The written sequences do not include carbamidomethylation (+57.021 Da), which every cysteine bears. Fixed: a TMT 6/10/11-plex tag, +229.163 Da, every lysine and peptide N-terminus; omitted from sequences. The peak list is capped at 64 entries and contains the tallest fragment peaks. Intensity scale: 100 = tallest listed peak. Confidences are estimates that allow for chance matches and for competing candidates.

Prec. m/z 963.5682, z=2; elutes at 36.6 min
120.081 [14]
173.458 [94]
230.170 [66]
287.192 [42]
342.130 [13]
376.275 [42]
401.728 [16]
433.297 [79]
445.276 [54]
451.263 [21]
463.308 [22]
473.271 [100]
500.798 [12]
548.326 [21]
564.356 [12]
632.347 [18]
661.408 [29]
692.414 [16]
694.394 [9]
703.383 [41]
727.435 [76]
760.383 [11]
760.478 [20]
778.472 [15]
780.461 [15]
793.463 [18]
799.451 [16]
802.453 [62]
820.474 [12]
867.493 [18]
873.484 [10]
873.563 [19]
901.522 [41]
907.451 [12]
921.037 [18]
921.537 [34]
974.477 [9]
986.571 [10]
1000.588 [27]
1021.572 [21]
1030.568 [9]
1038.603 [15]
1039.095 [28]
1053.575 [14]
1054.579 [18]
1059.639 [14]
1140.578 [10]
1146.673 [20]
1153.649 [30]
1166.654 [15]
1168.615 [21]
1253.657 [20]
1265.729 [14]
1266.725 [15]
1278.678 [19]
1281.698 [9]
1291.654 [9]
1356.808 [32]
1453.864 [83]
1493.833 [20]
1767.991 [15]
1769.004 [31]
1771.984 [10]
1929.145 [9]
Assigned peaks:
cleaved tag 230.170
b1 287.192
y1 376.275
y2 433.297
a2 445.276
b2 473.271
y3 548.326
y4 661.408
internal PPLSWL 694.394
y11(2+) 727.435
y5 760.478
b5 780.461
y12(2+) 820.474
b6 867.493
y6 873.563
b7 1053.575
b7 M+1 1054.579
y7 1059.639
y8 1146.673
b8 1166.654
b9 1265.729
b9 M+1 1266.725
y10 1356.808
y11 1453.864
b11 1493.833
Plausible peptides:
  GWPPLSWLVIDGK (prob. 99%)
Modifications: only the fixed ones
Formula: C88[13C]8H146N18[15N]2O21
Calculated mass: 1925.1181 Da
Precursor error: +2.0 ppm
Share of listed intensity explained: 51%
Bonds covered: 11 of 12
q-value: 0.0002
Protein: Disco-interacting protein 2 homolog A (DIP2A, Q14689)
Position in protein: 477-489
Organism: Homo sapiens
Observed mass: 1925.122 Da
Order not shown by the fragments: P4-L5

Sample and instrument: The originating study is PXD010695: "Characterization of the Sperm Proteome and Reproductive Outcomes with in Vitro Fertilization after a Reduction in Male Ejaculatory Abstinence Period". Species: Homo sapiens. Experimental condition: material: sperm from semen; clinical group: normal. The enzyme used for digestion was trypsin. Spectra from Orbitrap Fusion, fragmentation method HCD.